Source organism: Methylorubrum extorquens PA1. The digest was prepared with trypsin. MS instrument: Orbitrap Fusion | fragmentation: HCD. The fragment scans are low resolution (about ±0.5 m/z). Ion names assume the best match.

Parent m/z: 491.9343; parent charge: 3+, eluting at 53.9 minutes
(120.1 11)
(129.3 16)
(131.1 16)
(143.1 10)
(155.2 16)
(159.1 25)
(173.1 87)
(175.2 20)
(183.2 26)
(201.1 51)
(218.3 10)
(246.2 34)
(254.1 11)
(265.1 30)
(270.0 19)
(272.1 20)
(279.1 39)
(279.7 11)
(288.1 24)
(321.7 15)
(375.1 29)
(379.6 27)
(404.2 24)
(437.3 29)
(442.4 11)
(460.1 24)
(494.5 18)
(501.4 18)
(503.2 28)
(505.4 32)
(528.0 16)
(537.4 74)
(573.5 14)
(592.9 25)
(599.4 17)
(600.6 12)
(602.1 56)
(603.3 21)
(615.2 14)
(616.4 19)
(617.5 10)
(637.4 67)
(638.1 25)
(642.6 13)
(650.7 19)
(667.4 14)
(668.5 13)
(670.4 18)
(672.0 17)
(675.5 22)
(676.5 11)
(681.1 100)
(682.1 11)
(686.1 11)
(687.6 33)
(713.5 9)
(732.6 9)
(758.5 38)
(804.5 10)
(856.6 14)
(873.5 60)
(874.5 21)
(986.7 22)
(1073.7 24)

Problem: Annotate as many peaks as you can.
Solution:
- 173.1: a2
- 175.2: y1
- 183.2: b2-H2O
- 201.1: b2
- 246.2: y2
- 272.1: b3
- 375.1: y3
- 437.3: y8²⁺
- 503.2: y4
- 537.4: y10²⁺
- 599.4: y5-NH3
- 602.1: y11²⁺
- 615.2: b12²⁺
- 616.4: y5
- 617.5: y5 M+1
- 637.4: y12²⁺
- 650.7: b13²⁺
- 670.4: y6-NH3
- 681.1: y13²⁺
- 687.6: y6
- 758.5: y7
- 873.5: y8
- 874.5: y8 M+1
- 986.7: y9
- 1073.7: y10

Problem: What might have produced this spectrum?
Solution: LSAESLDAALKEAR
Confidence: 99%

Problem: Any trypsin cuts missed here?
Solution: 1, namely after K11.

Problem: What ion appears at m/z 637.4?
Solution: The ion observed at m/z 637.4 is y12²⁺. It represents the last 12 residues (AESLDAALKEAR), charge 2+.

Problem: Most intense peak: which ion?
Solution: m/z 681.1 is y13²⁺: the last 13 residues (SAESLDAALKEAR), charge 2+.